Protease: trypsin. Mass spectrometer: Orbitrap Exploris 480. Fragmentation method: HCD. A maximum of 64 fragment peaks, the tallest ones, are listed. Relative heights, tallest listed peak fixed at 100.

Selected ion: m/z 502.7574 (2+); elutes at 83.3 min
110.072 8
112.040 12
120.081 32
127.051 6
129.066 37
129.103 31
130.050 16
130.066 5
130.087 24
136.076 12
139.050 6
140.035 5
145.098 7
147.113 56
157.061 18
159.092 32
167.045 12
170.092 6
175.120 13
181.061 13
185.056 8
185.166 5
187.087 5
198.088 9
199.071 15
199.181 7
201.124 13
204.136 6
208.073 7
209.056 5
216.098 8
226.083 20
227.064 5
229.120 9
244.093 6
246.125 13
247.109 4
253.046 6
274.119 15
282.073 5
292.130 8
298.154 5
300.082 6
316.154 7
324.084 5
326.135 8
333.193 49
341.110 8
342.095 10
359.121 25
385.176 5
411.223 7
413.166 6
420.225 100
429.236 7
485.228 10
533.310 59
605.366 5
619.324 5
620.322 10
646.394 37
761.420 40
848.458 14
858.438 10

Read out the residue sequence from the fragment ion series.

The precursor at m/z 502.7574, charge 2+, has a neutral mass of 1003.500 Da.

y ions, from the C-terminus, starting at water plus a proton (19.018):
y1 147.113: +128.095 = K
y2 333.193: +186.080 = W
y3 420.225: +87.032 = S
y4 533.310: +113.085 = L/I
y5 646.394: +113.084 = L/I
y6 761.420: +115.026 = D
y7 848.458: +87.038 = S
Remaining mass between the last y ion and MH+: 156.05 = N with the terminal +42.01

b ions read from the N-terminal end; the starting point is a proton (1.007):
b1 157.061: +156.054 = N with the terminal +42.01
b2 244.093: +87.032 = S
b3 359.121: +115.028 = D

matched_peptide = [Acetyl]-NSDLISWK; calculated_mass = 1003.497 Da. These steps cannot tell L from I.

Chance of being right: 0.85
Peak assignments: y(3) (420.225); y(4) (533.310); y(1) (147.113); y(2) (333.193); y(6) (761.420); y(5) (646.394); a(1) (129.066); Imm-W (159.092); y(1)-H2O (129.103); b(3) (359.121); y(1)-NH3 (130.087); b(2)-H2O (226.083); b(1) (157.061); int SW (274.119); y(7) (848.458); int IS (201.124); int SW-CO (246.125); b(3)-NH3 (342.095); int DL (229.120); b(3)-H2O (341.110); a(2) (216.098); int SDL (316.154); int SDLI (429.236); b(2) (244.093); b(2)-NH3 (227.064)